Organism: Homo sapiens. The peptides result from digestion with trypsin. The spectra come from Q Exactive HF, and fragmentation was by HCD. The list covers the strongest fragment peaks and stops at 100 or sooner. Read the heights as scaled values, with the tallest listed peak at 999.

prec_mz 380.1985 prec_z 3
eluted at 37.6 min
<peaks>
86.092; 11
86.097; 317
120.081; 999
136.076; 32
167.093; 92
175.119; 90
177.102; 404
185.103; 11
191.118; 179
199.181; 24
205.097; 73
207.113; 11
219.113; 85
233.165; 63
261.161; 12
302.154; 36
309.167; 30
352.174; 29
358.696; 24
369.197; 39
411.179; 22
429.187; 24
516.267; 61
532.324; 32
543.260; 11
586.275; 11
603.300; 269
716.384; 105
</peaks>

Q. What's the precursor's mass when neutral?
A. 1137.574 Da. Working: subtract the proton mass 1.00728 from the m/z, then multiply by 3.

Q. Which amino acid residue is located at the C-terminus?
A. It is arginine (R).

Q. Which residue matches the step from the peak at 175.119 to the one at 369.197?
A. Taking the difference yields 194.078, in agreement with histidine (H) with carbamidomethylation, residue mass 194.080.

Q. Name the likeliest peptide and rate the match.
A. GFAFISFH[Carbamidomethyl]R
Probability: 0.90

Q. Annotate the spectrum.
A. 86.097 -> imm L/I, 120.081 -> imm F, 175.119 -> y1+, 177.102 -> a2+, 185.103 -> y2++, 191.118 -> internal FA-CO, 205.097 -> b2+, 219.113 -> internal FA, 233.165 -> internal FI-CO, 261.161 -> internal FI, 302.154 -> y4++, 352.174 -> y2-NH3+, 358.696 -> y5++, 369.197 -> y2+, 411.179 -> internal SFH[Carbamidomethyl]-H2O, 429.187 -> internal SFH[Carbamidomethyl], 516.267 -> y3+, 586.275 -> y4-NH3+, 603.300 -> y4+, 716.384 -> y5+

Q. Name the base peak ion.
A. Peak m/z 120.081 -> imm F: the immonium ion of phenylalanine.

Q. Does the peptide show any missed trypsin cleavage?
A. No missed cleavages.

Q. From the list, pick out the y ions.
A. y1, y2, y3, y4 and y5.

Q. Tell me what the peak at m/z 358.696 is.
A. The ion at m/z 358.696 is y5++, corresponding to the last 5 residues (ISFHR), charge 2+.